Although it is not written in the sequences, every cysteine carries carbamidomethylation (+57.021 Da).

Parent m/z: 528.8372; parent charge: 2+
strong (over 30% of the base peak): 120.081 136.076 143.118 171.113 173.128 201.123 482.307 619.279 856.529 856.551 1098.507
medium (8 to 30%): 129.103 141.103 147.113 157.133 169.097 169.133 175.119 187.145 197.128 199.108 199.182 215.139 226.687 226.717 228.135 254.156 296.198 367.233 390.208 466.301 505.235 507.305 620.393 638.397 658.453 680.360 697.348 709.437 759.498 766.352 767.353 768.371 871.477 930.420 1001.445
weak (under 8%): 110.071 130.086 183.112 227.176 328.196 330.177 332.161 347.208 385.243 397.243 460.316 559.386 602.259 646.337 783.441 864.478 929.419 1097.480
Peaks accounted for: 147.113 y1 | 460.316 y4 | 559.386 y5 | 658.453 y6 | 759.498 y7 | 856.551 y8 | 201.123 b2 | 129.103 y1-H2O | 130.086 y1-NH3 | 183.112 b2-H2O | 173.128 a2 | 397.243 internal-PTVV
Candidates, best first:
#1 LSPTVVSILK (99%)
Elemental formula: C49H89N11O14
Theoretical neutral mass: 1055.6590 Da
Backbone bonds with an ion: 6 of 9
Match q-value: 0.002
Protein: Kinesin-like protein KIF11 (KIF11, P52732)
Stretches of unproven order: L1-S2, S7-L9

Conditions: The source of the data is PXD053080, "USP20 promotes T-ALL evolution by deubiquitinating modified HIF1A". The sample under study is from Homo sapiens. Recorded for this sample: material: cell lysate immunoprecipitate; genotype: USP20-Flag overexpression; treatment: control IgG pull-down. Enzymatic digestion was performed using trypsin. MS/MS acquired on Orbitrap Exploris 480. Charge deconvolution was applied to those fragments whose charge was readable.